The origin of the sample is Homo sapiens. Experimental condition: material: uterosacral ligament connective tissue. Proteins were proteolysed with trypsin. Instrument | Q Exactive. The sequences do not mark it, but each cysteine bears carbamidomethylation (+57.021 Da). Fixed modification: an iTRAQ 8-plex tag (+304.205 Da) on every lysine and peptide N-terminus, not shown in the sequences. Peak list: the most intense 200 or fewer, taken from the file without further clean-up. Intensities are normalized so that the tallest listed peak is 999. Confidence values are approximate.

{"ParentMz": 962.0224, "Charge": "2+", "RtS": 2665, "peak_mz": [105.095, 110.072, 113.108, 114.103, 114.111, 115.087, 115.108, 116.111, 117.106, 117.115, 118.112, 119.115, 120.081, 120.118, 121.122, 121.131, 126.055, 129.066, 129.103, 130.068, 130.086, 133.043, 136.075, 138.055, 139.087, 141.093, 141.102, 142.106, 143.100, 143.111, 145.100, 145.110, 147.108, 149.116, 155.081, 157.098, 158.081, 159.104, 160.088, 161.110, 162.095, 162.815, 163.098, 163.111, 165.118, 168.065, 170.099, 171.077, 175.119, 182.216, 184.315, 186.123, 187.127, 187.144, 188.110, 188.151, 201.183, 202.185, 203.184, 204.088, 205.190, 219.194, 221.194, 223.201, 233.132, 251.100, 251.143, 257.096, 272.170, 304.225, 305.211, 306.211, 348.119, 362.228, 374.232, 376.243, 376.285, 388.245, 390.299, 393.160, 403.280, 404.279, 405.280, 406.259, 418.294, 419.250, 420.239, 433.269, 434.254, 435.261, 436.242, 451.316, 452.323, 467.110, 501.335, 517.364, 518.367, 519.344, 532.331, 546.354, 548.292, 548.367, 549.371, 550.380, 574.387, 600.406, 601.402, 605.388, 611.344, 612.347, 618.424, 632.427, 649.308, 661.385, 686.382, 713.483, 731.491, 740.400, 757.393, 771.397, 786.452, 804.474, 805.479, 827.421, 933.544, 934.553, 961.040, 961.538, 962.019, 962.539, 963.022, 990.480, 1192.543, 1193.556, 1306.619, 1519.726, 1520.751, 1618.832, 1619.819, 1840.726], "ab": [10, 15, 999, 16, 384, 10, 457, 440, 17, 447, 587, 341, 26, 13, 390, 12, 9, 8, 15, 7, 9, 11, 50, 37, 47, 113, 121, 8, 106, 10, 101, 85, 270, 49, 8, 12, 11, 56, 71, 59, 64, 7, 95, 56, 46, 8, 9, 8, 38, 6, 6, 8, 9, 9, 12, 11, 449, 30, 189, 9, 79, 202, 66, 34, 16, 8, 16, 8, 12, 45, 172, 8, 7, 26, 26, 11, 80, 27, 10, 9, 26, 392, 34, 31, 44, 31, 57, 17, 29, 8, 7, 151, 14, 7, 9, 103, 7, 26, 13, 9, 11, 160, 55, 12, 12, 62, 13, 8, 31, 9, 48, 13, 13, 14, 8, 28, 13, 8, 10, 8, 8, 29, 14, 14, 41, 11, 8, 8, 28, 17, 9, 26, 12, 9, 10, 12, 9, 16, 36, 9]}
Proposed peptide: VITISDYSECK
Assignment confidence: 99%
Modifications: only the fixed ones
Molecular formula: C70[13C]14H139N19[15N]2O27S
Share of listed intensity explained: 58%
Organism: Homo sapiens
Peak assignments:
113.108: tag reporter
118.112: tag reporter
115.108: tag reporter
117.115: tag reporter
116.111: tag reporter
404.279: b1
121.122: tag reporter
114.111: tag reporter
119.115: tag reporter
305.211: cleaved tag
451.316: y1
517.364: b2
376.285: a1
600.406: b3-H2O
136.075: immonium Y
933.544: b6
405.280: b1 isotope
611.344: y2
962.019: parent++
713.483: b4-H2O
990.480: y5
117.106: tag reporter
114.103: tag reporter
452.323: y1 isotope
827.421: y4
120.118: tag reporter
731.491: b4
1192.543: y7
934.553: b6 isotope
133.043: immonium C(cam)
1193.556: y7 isotope
612.347: y2 isotope
740.400: y3
306.211: cleaved tag isotope
518.367: b2 isotope